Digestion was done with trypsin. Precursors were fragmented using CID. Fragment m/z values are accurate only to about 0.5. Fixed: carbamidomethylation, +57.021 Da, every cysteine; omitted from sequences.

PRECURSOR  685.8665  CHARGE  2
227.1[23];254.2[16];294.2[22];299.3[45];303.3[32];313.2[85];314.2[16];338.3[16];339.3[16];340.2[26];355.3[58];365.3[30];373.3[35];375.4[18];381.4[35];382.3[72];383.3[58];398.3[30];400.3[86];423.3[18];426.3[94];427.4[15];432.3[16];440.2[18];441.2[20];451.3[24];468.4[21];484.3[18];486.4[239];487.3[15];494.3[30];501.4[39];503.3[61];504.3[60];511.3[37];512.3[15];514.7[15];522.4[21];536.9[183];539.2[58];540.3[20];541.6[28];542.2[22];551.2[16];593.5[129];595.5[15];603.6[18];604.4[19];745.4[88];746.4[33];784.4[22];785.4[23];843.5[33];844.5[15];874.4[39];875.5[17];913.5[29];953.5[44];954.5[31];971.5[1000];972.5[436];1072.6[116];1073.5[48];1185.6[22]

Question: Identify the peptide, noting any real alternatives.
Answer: ANLTPELEAERK [99%]

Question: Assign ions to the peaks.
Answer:
ion	m/z
y_8	971.5
y_8 M+1	972.5
y_8²⁺	486.4
y_9²⁺	536.9
y_10²⁺	593.5
y_9	1072.6
y_6	745.4
b_4	400.3
b_4-H2O	382.3
y_4	503.3
y_9 M+1	1073.5
b_3	299.3
y_8-H2O	953.5
y_7	874.4
y_6²⁺	373.3
y_6 M+1	746.4
y_2	303.3
y_10	1185.6
y_7 M+1	875.5
y_3	432.3

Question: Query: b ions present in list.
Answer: b3 and b4.